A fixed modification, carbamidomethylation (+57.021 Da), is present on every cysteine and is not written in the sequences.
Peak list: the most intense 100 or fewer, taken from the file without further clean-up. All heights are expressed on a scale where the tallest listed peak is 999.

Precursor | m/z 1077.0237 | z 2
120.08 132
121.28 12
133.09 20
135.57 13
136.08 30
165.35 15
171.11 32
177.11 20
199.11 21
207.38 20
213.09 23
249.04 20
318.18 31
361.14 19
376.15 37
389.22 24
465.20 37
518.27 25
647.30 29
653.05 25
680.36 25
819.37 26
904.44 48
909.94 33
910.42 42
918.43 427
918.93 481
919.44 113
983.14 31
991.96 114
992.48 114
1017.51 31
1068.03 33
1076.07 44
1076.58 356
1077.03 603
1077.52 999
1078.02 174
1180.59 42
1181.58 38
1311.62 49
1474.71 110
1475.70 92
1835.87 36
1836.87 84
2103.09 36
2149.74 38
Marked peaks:
ion	m/z
parent++ isotope	1077.52
parent++	1077.03
y14++ isotope	918.93
y14++	918.43
parent++ 2nd isotope	1078.02
imm(F)	120.08
y15++	991.96
y14++ 2nd isotope	919.44
y11	1474.71
y11 isotope	1475.70
y10	1311.62
y7	904.44
y9	1180.59
y9 isotope	1181.58
y14	1835.87
y14-NH3++	909.94
parent-H2O++	1068.03
b2	171.11
y8	1017.51
b3	318.18
imm(Y)	136.08
y5	647.30
y12++	819.37
y4	518.27
y3	389.22
internal PT	199.11
What it could be:
1) GLFPTYYMYLEKEENQK [very high]
Formula: C100H145N21O30S; Theoretical neutral mass: 2152.0187 Da; Backbone bonds with an ion: 11 of 16; Protein's organism: Homo sapiens; Measured neutral mass: 2152.033 Da; Order taken from the database: G1-L2, P4-T5, E11-K12, N15-K17

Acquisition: The sample under study is from Homo sapiens. Digestion protease: trypsin. Frag. method: HCD.